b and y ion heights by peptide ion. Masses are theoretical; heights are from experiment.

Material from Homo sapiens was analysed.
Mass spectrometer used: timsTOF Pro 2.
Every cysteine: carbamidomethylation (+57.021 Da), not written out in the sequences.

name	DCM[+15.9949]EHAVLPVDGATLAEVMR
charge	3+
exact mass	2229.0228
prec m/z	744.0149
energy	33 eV
   Ion m/z          I Annotation
================================
  405.2278        774         y3
  534.2704        606         y4
  535.2257        549     b9(2+)
  584.7599        866    b10(2+)
  605.3076        421         y5
  629.8267        999    y12(2+)
  718.3916        485         y6
  756.8265        491    b14(2+)
  819.4393        566         y7
  859.3073        537         b7
  972.3914        699         b8
 1062.5248        329        y10
//

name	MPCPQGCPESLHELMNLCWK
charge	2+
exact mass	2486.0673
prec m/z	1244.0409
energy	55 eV
   Ion m/z          I Annotation
================================
  229.1005        999         b2
  389.1312        950         b3
  606.3068        250         y4
  671.2640        481         b6
  720.3497        396         y5
  831.2946        250         b7
  851.3903        670         y6
  964.4743        244         y7
 1057.3900        256         b9
 1144.4220        292        b10
 1523.6075        165        b13
//

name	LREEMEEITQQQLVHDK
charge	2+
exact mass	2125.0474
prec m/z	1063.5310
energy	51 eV
   Ion m/z          I Annotation
================================
  498.2671        934         y4
  528.2776        999         b4
  788.3607        745         b6
  867.4683         82         y7
  995.5269        491         y8
//

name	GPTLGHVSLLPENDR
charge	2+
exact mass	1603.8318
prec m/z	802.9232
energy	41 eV
   Ion m/z          I Annotation
================================
  404.1888        418         y3
  426.2347        215         b5
  533.2314        457         y4
  563.2936        497         b6
  630.2842        435         y5
  662.3621        531         b7
  743.3682        215         y6
  856.4523        141         y7
  862.4781        999         b9
  943.4843        638         y8
  975.5622        412        b10
 1042.5527        130         y9
 1072.6150        390        b11
 1236.6332        367        y11
 1450.7649        164        y13
//

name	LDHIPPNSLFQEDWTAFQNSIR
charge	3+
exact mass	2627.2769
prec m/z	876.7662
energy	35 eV
   Ion m/z          I Annotation
================================
  479.2613        865         b4
  576.3140         80         b5
  764.4050        382         y6
  835.4421        999         y7
  846.9045        738    b14(2+)
  874.4418        530         b8
  897.4283        255    b15(2+)
  936.4897        402         y8
  987.5258        879         b9
 1006.4811        436    b17(2+)
 1122.5691        791         y9
 1366.6385        355        y11
//

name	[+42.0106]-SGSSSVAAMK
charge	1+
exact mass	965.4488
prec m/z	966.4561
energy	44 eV
   Ion m/z          I Annotation
================================
  274.1034        446         b3
  278.1533        562         y2
  420.2275        407         y4
  448.1674        427         b5
  606.3279        562         y6
  618.2729        757         b7
  689.3101        999         b8
  820.3505        480         b9
  837.4135        630         y9
//

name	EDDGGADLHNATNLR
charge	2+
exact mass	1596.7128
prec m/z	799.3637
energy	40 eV
   Ion m/z          I Annotation
================================
  402.2459        424         y3
  574.3307        439         y5
  660.2108        840         b7
  688.3737         68         y6
  825.4326        999         y7
  910.3537         68         b9
  938.5167        363         y8
//

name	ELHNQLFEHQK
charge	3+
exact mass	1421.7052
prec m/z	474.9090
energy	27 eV
   Ion m/z          I Annotation
================================
  380.1928        447         b3
  412.2303        831         y3
  494.2358        587         b4
  541.2729        740         y4
  590.7965        999     y9(2+)
  622.2944        908         b5
  688.3413        552         y5
  735.3784        196         b6
  801.4254        454         y6
//

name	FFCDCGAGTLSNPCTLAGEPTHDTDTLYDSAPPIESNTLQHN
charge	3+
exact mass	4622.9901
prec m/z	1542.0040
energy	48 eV
   Ion m/z          I Annotation
================================
  398.1783        567         y3
  625.3122        935    y11(2+)
  813.3849        503         y7
 1016.3600        480         b9
 1249.6172        368        y11
 1330.5190        655        b12
 1470.1177        999    b27(2+)
//

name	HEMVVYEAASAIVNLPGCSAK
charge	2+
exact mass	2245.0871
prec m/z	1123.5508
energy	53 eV
   Ion m/z          I Annotation
================================
  398.1493        678         b3
  522.2341        463         y5
  596.2861        331         b5
  619.2868        904         y6
  846.4138        999         y8
  888.3920        689         b7
  945.4822        300         y9
  959.4291        258         b8
 1030.4662        326         b9
 1129.6034        268        y11
 1188.5354        300        b11
 1287.6726        305        y13
 1358.7097        226        y14
//

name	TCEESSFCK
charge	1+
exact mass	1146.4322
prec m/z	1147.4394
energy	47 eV
   Ion m/z          I Annotation
================================
  391.1282        999         b3
  520.1708        999         b4
  541.2439        592         y4
  628.2759        964         y5
  757.3185        796         y6
  841.3033        557         b7
//

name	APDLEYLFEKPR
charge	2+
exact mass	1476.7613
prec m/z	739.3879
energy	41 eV
   Ion m/z          I Annotation
================================
  272.1717        300         y2
  284.1241        455         b3
  397.2082        141         b4
  400.2667        304         y3
  526.2507        999         b5
  529.3093        793         y4
  676.3777        603         y5
  689.3141        145         b6
  789.4617        987         y6
  802.3981        316         b7
  949.4666        159         b8
  952.5251        565         y7
 1081.5676        632         y8
 1194.6517        155         y9
 1309.6787        326        y10
 1406.7314        153        y11
//